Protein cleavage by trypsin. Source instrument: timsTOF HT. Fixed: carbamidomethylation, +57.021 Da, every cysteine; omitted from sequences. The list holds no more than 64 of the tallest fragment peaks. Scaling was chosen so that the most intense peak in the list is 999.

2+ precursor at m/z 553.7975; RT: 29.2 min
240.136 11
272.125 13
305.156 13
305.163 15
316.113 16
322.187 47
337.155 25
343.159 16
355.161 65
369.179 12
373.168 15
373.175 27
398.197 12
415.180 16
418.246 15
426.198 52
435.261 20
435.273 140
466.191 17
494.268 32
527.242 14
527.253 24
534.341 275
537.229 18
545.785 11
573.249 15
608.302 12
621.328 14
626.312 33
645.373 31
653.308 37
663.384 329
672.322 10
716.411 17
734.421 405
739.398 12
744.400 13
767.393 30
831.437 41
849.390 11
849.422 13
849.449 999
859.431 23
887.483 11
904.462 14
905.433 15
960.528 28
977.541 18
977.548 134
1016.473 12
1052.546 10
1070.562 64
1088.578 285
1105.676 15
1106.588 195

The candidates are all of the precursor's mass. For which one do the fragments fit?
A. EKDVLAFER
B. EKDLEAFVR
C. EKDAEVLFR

(C)
Matched b and y fragment ions: 4 for A, 5 for B and 10 for C.

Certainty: 0.99
Peak labels: b_2-H2O (240.136); y_2-NH3 (305.163); int. DAE (316.113); y_2 (322.187); b_3-H2O (355.161); b_3 (373.175); int. DAEV (415.180); y_3-NH3 (418.246); b_4-H2O (426.198); y_3 (435.273); y_4 (534.341); b_5 (573.249); y_5-H2O (645.373); y_5 (663.384); b_6 (672.322); y_6-H2O (716.411); y_6 (734.421); b_7-H2O (767.393); y_7-H2O (831.437); y_7 (849.449); y_8 (977.541); prec (1106.588)